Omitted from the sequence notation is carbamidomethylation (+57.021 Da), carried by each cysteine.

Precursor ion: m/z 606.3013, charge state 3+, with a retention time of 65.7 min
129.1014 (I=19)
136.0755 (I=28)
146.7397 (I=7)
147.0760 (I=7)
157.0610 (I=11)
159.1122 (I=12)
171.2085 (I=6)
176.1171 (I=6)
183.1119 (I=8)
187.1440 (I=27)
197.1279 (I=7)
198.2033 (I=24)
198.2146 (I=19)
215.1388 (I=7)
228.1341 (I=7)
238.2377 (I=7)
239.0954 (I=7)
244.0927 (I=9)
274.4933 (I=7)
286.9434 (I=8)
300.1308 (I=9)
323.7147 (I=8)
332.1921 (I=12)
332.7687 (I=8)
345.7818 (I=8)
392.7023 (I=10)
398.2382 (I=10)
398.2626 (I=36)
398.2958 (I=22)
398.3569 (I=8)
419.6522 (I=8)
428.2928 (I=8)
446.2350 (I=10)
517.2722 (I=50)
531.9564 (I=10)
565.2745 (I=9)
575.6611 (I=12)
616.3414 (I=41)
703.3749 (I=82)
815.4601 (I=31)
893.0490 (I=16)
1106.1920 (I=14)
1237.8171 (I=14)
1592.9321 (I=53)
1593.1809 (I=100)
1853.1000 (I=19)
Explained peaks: y3 332.1921 | y4 446.2350 | y5 517.2722 | y6 616.3414 | y7 703.3749 | y1-18 129.1014 | int. ANN 300.1308
Potential peptides: {"SDLNEALEELSVANNAK": "90%"}
Calculated mass: 1815.8850 Da
Mass error: -1.6 ppm
Intensity explained: 26%
Cleavages seen: 5 of 16
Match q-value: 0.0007

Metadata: The analysed material came from Schistosoma mansoni. Sample details: material: esophageal fragment of adult worm; time: adult, 45 days after mouse infection. The proteins underwent trypsin digestion. The instrument in this experiment was Q Exactive HF.